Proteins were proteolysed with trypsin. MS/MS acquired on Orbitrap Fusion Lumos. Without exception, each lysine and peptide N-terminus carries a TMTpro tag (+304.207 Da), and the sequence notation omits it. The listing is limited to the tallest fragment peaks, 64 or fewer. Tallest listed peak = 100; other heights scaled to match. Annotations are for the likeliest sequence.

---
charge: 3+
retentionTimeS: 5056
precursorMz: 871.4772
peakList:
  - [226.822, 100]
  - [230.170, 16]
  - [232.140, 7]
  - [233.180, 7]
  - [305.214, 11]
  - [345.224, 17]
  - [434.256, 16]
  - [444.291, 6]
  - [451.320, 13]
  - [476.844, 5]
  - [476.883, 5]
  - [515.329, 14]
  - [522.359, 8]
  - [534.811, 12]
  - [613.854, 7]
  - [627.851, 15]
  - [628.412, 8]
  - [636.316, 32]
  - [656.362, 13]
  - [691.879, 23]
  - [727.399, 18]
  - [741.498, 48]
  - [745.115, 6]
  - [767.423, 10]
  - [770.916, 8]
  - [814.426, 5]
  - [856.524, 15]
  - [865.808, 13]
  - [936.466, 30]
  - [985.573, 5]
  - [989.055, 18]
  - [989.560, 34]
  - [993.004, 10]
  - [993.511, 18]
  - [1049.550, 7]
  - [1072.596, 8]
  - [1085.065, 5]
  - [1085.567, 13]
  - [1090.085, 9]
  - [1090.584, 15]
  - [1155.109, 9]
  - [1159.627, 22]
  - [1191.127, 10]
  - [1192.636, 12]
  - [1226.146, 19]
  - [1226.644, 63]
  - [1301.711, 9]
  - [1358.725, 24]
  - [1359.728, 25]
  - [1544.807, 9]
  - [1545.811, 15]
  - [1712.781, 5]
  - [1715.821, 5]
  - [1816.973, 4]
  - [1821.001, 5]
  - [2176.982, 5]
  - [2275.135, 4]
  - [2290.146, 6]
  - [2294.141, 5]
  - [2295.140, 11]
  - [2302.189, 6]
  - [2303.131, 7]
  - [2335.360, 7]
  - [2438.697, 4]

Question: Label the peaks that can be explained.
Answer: y2 232.140; y3 345.224; y4 444.291; y5 515.329; y6 628.412; y7 741.498; y8 856.524; y9 985.573; y10 1072.596; y11 1159.627; y13 1301.711; y14 1358.725; y15 1544.807; y16²⁺ 989.055; y18²⁺ 1090.085; b1 434.256; b3 636.316; b4²⁺ 534.811; b5²⁺ 627.851; b6²⁺ 656.362; b7²⁺ 691.879; b8²⁺ 727.399; b9²⁺ 770.916; b10²⁺ 814.426; b12²⁺ 936.466; b13²⁺ 993.004; b14²⁺ 1049.550; b15²⁺ 1085.065; precursor-NH3³⁺ 865.808; whole tag 305.214; y16²⁺+i 989.560; b13²⁺+i 993.511; b15²⁺+i 1085.567; y18²⁺+i 1090.584; y14+i 1359.728; y15+i 1545.811

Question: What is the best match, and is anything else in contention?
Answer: ESDKWGAASSEDLLAVIGR (99%)